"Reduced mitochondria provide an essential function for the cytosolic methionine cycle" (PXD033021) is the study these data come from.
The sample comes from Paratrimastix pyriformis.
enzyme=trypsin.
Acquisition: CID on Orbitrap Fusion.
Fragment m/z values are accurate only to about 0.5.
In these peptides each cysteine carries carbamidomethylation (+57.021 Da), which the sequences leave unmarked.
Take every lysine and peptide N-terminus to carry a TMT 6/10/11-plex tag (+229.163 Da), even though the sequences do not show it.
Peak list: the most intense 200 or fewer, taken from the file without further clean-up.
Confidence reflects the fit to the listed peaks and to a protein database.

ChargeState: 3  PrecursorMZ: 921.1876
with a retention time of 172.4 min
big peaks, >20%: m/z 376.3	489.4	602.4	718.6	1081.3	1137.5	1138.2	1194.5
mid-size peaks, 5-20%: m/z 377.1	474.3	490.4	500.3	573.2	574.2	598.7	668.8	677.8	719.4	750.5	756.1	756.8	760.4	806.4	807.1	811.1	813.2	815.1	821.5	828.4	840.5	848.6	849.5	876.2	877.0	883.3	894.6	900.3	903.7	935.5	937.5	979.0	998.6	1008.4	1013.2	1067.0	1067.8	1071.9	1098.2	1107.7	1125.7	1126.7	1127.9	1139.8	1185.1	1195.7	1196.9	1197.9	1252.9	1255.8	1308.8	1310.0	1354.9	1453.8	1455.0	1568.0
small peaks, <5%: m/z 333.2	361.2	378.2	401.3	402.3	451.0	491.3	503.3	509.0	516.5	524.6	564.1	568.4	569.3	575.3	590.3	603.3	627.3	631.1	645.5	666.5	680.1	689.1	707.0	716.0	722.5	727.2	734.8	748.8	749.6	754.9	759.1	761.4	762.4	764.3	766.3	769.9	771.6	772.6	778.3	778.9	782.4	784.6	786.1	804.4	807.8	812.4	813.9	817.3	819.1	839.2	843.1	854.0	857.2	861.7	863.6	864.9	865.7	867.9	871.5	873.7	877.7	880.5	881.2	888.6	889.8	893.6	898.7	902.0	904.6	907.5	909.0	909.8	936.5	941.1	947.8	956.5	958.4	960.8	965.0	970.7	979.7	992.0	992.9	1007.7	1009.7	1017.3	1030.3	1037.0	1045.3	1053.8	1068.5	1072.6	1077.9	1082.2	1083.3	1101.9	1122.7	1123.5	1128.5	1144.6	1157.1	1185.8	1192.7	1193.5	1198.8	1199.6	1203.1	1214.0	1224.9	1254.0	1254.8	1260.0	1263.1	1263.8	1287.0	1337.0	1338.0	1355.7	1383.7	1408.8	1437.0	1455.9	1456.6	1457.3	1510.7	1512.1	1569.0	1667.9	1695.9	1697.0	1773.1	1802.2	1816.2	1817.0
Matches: {"MLVGPDGLIAGTVGGGAMEGFLIK": "99%"}
Calculated mass: 2760.5324 Da
Matched intensity: 36%
Bond coverage: 16 of 23
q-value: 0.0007
Protein's organism: Paratrimastix pyriformis
Observed mass: 2760.541 Da
Matched peaks:
1194.5	y9
376.3	y1
718.6	b13-H2O 2+
1137.5	y8 or b22 2+
489.4	y2
602.4	y3
848.6	b17 2+
1196.9	b10
813.2	b16 2+
935.5	y6
1308.8	y11
1125.7	b9
1067.0	y20 2+
1195.7	y9 M+1
1197.9	b10 M+1
668.8	b12-H2O 2+
1126.7	b9 M+1
806.4	y5
474.3	b2
490.4	y2 M+1
1453.8	b13
1354.9	b12
749.6	y4
936.5	y6 M+1
1355.7	b12 M+1
603.3	y3 M+1
1695.9	b17
361.2	b1
1697.0	b17 M+1